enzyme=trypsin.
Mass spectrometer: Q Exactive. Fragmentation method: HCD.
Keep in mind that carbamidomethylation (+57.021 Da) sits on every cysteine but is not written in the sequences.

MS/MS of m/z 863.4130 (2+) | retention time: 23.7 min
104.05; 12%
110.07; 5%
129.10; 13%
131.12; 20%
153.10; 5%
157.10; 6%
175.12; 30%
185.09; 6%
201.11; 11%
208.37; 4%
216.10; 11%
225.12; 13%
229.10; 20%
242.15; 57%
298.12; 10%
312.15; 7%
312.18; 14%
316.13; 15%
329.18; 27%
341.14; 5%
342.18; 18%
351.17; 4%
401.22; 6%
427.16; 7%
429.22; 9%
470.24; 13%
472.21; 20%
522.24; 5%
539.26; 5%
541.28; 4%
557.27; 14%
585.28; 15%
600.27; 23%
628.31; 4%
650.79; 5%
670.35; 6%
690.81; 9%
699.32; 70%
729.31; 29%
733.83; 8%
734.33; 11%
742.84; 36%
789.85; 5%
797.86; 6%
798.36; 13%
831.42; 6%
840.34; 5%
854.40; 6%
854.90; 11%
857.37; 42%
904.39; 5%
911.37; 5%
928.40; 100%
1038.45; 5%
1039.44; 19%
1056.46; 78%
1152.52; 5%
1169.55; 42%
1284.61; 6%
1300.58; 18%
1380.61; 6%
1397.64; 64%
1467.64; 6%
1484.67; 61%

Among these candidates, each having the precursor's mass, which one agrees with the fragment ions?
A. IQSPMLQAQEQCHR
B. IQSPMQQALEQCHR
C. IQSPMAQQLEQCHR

Answer: A (IQSPMLQAQEQCHR).

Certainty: 99%
Peak labels: y1 175.12; y2 312.18; y3 472.21; y4 600.27; y5 729.31; y6 857.37; y7 928.40; y8 1056.46; y9 1169.55; y9^2 585.28; y10 1300.58; y10^2 650.79; y11 1397.64; y11^2 699.32; y12 1484.67; y12^2 742.84; b2 242.15; b3 329.18; b5 557.27; b6 670.35; y6-NH3 840.34; y7-NH3 911.37; y8-H2O 1038.45; y8-NH3 1039.44; y9-NH3 1152.52; y11-NH3 1380.61; y11-NH3^2 690.81; y12-NH3 1467.64; y12-H2O^2 733.83; y12-NH3^2 734.33; y13-H2O^2 797.86; y13-NH3^2 798.36; b2-NH3 225.12; b3-NH3 312.15; b5-H2O 539.26; precursor-H2O^2 854.40; precursor-NH3^2 854.90; internal SP-CO 157.10; internal SP 185.09; internal PM-CO 201.11; internal QS 216.10; internal PM 229.10; internal SPM-H2O 298.12; internal SPM 316.13; internal PML 342.18; internal SPML 429.22; internal PMLQ 470.24; internal PMLQA 541.28; Imm-M 104.05; Imm-H 110.07